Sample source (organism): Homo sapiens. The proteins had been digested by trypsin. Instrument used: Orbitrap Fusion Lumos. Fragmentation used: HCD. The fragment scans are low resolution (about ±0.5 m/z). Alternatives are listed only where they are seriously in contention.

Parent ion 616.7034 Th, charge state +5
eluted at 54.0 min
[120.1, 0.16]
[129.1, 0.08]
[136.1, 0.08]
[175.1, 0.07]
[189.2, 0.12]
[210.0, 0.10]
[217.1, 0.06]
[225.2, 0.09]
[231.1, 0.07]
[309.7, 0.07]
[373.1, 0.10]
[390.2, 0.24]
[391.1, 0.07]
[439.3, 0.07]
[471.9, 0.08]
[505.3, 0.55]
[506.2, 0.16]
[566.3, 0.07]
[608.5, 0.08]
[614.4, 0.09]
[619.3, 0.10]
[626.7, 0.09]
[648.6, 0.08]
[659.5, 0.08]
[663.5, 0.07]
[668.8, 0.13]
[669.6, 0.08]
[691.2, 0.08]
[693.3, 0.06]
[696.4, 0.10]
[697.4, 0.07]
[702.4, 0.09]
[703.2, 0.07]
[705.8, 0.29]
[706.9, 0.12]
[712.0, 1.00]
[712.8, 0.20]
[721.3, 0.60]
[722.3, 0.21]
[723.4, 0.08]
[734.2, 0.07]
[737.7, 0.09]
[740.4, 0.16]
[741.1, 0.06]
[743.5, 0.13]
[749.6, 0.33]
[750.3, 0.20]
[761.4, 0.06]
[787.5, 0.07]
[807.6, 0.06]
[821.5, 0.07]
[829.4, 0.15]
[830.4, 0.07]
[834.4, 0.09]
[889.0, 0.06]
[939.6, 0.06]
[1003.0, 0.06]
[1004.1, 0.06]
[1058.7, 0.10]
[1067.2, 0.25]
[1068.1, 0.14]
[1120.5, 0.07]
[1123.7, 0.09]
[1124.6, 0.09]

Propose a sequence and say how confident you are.
HSTIFENLANKADRDQYELLCLDNTR (prob. 0.99)

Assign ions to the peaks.
120.1 -> immonium F; 136.1 -> immonium Y; 175.1 -> y1; 225.2 -> b2; 309.7 -> y5++; 373.1 -> y3-NH3; 390.2 -> y3; 391.1 -> y3 M+1; 439.3 -> b4; 471.9 -> b8++; 505.3 -> y4; 506.2 -> y4 M+1; 614.4 -> b16+++; 668.8 -> b17+++; 712.0 -> b18+++; 721.3 -> y6; 722.3 -> y6 M+1; 749.6 -> b19+++; 829.4 -> b7; 830.4 -> b7 M+1; 834.4 -> y7; 1067.2 -> b18++; 1123.7 -> b19++

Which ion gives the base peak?
That's b18+++ at m/z 712.0, in other words the first 18 residues (HSTIFENLANKADRDQYE), charge 3+.

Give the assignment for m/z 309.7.
The peak at m/z 309.7 is the ion y5++, which here means the last 5 residues (LDNTR), charge 2+.

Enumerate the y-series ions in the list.
y1, y3, y4, y5, y6 and y7.

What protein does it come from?
Serotransferrin (TF, P02787), residues 226 to 251.